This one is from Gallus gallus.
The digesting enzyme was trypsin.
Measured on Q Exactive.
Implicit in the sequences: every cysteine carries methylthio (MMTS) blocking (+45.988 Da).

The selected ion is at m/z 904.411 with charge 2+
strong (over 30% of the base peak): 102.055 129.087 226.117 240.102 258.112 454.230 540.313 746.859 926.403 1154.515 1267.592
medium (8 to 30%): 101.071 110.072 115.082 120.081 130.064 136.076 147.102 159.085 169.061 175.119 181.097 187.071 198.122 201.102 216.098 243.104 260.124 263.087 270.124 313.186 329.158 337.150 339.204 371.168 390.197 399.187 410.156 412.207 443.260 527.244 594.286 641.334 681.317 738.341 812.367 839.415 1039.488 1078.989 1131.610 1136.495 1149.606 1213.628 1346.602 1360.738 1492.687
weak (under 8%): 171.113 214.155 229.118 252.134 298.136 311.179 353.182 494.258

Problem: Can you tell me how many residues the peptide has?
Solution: A total of 16 residues.

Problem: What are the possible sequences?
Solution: EGEPQIDINMSGFNEK
How sure: secure, 99%

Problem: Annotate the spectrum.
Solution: imm. Q (101.07) | a1 (102.06) | imm. F (120.08) | b2-H2O (169.06) | b2 (187.07) | PQI internal (339.20) | y3 (390.20) | PQID internal (454.23) | y5 (594.29) | y6 (681.32) | y13-NH3++ (738.34) | y13++ (746.86) | y7 (812.37) | y8 (926.40) | y9 (1039.49) | y10-H2O (1136.50) | y10 (1154.52) | y11 (1267.59) | y13 (1492.69)

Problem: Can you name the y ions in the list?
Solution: y3, y5, y6, y7, y8, y9, y10, y11 and y13.